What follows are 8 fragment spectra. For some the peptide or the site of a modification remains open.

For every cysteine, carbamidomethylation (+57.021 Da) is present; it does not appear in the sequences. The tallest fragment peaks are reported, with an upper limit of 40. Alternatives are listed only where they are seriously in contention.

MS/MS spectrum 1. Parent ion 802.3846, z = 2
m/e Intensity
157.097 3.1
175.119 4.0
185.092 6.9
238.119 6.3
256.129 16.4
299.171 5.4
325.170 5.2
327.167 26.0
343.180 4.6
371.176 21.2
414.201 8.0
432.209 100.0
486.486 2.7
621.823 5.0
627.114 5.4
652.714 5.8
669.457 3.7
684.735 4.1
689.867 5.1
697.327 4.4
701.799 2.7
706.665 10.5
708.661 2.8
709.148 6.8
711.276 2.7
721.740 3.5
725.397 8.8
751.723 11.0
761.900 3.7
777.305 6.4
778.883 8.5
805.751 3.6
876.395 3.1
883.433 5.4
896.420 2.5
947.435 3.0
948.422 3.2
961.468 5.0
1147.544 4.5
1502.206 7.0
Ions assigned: y1 at 175.119, y8 at 876.395, y9 at 947.435, y11 at 1147.544, b2 at 185.092, b3 at 256.129, b4 at 327.167, y9-CH4SO at 883.433, b3-H2O at 238.119, a2 at 157.097, a4 at 299.171
Call: SPAAETVAANNSAPM[Oxidation]R with an M+1 precursor, good
Calculated monoisotopic mass: 1601.7468 Da
Backbone bonds with an ion: 7 of 15
Neutral mass: 1602.755 Da (M+1 peak)

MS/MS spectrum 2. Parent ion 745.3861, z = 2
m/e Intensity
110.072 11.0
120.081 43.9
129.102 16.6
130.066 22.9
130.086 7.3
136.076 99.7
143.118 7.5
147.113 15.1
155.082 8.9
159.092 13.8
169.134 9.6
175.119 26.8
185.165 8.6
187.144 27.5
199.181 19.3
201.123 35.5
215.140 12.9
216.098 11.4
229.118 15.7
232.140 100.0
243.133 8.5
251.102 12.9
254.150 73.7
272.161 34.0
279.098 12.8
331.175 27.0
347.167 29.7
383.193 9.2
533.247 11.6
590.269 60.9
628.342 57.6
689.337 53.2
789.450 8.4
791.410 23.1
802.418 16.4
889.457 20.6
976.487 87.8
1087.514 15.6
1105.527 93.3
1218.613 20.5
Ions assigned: y1 at 175.119, y2 at 232.140, y3 at 347.167, y4 at 533.247, y5 at 590.269, y6 at 689.337, y7 at 802.418, y8 at 889.457, y9 at 976.487, y10 at 1105.527, y11 at 1218.613, b3 at 272.161, y10-H2O at 1087.514, b3-H2O at 254.150, TL-CO internal at 187.144, SI internal at 201.123, TL internal at 215.140, IE internal at 243.133, imm W at 159.092
Call: GTLIESSIVGWN[Deamidated]GR, firm
Calculated monoisotopic mass: 1488.7573 Da
Precursor mass error: +0.3 ppm
Backbone bonds with an ion: 11 of 13
Neutral mass: 1488.758 Da

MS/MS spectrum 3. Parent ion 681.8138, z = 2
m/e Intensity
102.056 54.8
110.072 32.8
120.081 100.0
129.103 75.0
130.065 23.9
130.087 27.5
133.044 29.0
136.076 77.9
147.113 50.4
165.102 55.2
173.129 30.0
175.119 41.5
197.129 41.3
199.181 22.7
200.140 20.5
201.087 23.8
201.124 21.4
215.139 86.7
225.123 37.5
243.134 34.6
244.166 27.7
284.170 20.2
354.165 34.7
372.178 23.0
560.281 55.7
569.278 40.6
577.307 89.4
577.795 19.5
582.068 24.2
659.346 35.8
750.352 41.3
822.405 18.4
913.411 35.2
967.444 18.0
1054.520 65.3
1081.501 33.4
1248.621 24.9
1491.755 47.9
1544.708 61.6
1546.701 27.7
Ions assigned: y1 at 147.113, y4 at 569.278, y9 at 1054.520, y1-H2O at 129.103, y1-NH3 at 130.087, imm E at 102.056, imm F at 120.081, imm C(cam) at 133.044, imm Y at 136.076
Call: FCSEAVVMYQK with an M+1 precursor, tentative
Neutral mass: 1361.613 Da (M+1 peak)

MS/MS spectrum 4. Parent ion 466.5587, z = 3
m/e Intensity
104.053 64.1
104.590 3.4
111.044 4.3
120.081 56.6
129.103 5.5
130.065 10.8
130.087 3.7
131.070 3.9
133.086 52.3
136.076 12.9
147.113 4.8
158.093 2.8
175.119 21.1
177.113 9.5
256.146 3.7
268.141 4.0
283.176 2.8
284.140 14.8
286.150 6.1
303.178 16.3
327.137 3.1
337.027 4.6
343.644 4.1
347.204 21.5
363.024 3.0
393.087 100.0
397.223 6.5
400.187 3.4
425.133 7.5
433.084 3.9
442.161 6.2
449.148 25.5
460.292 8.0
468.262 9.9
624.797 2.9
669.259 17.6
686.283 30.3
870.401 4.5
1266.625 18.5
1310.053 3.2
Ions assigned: y1 at 175.119, y2 at 303.178, y3 at 442.161, y5 at 686.283, y5 2+ at 343.644, y6 2+ at 400.187, y7 at 870.401, y10 at 1266.625, y1-NH3 at 158.093, y2-NH3 at 286.150, y3-NH3 at 425.133, y5-NH3 at 669.259, PW-CO internal at 256.146, PW internal at 284.140, PWL internal at 397.223, PWLA internal at 468.262, imm M at 104.053, imm F at 120.081
Call: MPWLALPFDQR, carrying an aluminium ion in place of three protons (+23.958 Da) at an undetermined site, good
Neutral mass: 1396.654 Da

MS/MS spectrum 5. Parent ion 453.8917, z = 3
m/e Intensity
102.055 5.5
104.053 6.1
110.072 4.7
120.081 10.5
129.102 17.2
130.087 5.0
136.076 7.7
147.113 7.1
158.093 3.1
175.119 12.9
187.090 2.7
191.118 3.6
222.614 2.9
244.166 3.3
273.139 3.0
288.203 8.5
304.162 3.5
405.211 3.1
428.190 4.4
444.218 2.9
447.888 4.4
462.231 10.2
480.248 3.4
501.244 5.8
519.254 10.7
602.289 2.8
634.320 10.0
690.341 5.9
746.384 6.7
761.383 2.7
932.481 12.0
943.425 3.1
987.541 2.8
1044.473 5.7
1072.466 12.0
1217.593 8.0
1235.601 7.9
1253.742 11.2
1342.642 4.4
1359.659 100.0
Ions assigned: y1 at 175.119, y2 at 288.203, y7 at 932.481, b3 at 428.190, b7 at 943.425, b8 at 1072.466, y1-NH3 at 158.093, a8 at 1044.473, parent-H2O 3+ at 447.888, parent at 1359.659, imm E at 102.055
Call: [Formyl]-NRETREEELR, speculative
Neutral mass: 1358.653 Da

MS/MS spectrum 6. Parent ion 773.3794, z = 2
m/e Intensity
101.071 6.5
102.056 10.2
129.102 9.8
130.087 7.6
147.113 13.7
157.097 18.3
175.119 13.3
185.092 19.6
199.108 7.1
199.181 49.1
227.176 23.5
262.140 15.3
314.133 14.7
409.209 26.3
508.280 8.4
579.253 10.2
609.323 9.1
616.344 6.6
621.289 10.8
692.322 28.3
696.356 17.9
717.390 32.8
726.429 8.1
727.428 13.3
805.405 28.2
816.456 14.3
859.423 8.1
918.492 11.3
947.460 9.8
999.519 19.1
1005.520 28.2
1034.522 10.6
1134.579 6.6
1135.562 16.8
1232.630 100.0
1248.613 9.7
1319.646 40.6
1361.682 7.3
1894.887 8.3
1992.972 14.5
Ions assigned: y1 at 175.119, y5 at 616.344, y6 at 717.390, y7 at 816.456, y8 at 1034.522, y9 at 1135.562, y10 at 1232.630, y11 at 1361.682, b2 at 185.092, b3 at 314.133, a2 at 157.097, imm Q at 101.071, imm E at 102.056
Call: SPEPTW[Dioxidation]VTAEQLR, good
Calculated monoisotopic mass: 1544.7471 Da
Precursor mass error: -1.8 ppm
Backbone bonds with an ion: 8 of 12
Neutral mass: 1544.744 Da

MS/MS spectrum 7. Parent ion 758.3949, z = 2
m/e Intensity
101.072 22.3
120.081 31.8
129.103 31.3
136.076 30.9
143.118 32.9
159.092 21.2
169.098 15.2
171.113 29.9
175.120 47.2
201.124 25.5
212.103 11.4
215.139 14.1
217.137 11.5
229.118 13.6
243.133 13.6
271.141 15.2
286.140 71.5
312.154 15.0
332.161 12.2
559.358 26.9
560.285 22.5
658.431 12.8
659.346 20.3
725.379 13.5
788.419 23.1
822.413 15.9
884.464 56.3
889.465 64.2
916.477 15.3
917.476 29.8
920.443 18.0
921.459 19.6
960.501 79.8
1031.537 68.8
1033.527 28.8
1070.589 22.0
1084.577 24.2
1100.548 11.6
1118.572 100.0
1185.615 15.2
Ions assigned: y1 at 175.120, y7 at 884.464, y9 at 1084.577, y10 at 1185.615, b3-H2O at 312.154, imm Q at 101.072, imm F at 120.081, imm Y at 136.076
Call: ESLTTVSYFLAQR with an M+1 precursor, fair
Neutral mass: 1514.775 Da (M+1 peak)

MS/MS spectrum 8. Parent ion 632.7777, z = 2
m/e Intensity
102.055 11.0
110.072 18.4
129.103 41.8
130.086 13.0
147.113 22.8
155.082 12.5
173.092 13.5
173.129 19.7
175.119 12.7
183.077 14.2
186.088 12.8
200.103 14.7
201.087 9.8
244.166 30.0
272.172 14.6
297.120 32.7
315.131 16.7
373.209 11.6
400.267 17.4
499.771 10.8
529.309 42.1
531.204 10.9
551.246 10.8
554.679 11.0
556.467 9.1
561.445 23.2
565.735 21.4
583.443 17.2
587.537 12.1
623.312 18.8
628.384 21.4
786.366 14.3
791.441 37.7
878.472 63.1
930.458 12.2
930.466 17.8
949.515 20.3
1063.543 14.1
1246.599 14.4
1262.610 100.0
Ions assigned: y1 at 147.113, y2 at 244.166, b3 at 200.103, y1-H2O at 129.103, y1-NH3 at 130.086, b4-NH3 at 297.120, imm E at 102.055
Call: GAANM[Oxidation]NAENMPK with an M+1 precursor, tentative / GAANMNAENM[Oxidation]PK with an M+1 precursor, speculative
Positional isomers that this scan does not fully resolve.
Neutral mass: 1263.541 Da (M+1 peak)

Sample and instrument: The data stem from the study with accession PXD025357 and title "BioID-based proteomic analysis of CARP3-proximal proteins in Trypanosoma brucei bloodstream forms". Biological source: Trypanosoma brucei. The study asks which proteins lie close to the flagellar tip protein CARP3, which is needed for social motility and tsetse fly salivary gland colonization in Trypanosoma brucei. The proteins were cleaved with trypsin. Spectrometer: Q Exactive. Peaks come from MaxQuant's processed lists, in which most multiply charged fragments are given as 1+.